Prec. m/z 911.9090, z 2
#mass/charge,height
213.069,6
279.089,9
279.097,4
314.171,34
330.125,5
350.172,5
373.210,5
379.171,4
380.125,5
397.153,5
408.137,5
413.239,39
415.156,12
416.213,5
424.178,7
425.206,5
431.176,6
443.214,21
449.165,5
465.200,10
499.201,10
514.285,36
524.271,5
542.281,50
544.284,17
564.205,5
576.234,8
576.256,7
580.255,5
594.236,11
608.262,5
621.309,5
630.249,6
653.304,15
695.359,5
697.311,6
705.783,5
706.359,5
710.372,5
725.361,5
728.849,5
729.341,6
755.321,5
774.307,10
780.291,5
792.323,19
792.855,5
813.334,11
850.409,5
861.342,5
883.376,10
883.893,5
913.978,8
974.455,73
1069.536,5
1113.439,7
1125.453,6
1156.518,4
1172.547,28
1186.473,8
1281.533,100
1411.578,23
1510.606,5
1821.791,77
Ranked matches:
1. AEIVEPAGDQC[Carbamidomethyl]YEWR, fairly confident
Modifications: carbamidomethylation on C11; Cleavages seen: 6 of 14; From protein: Lipoprotein (SAMN05444388_105166, A0A1M5NY67); Protein positions: 37-51; Organism: Flavobacterium johnsoniae
Peak labels: 314.171 [b3]; 413.239 [b4]; 514.285 [a5]; 524.271 [b5-H2O]; 542.281 [b5]; 653.304 [y4]; 705.783 [y11++]; 710.372 [b7]; 755.321 [y12++]; 813.334 [y5]; 1113.439 [y8]; 1281.533 [y10]

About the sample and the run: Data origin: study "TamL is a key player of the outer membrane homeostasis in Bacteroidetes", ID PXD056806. Origin (species): Flavobacterium johnsoniae. The study asks what the TamA-like lipoprotein TamL does in the Bacteroidota Flavobacterium johnsoniae, using an IPTG-controlled TamL depletion strain. Cells were grown with IPTG (TamL expressed) or without it (TamL depleted), and outer membrane fractions and outer membrane vesicles were compared by label-free proteomics, with lipidomics and pull-downs as further analyses. The sample: medium: CYE medium. Protein digestion was performed with trypsin. For these measurements the instrument was timsTOF Pro.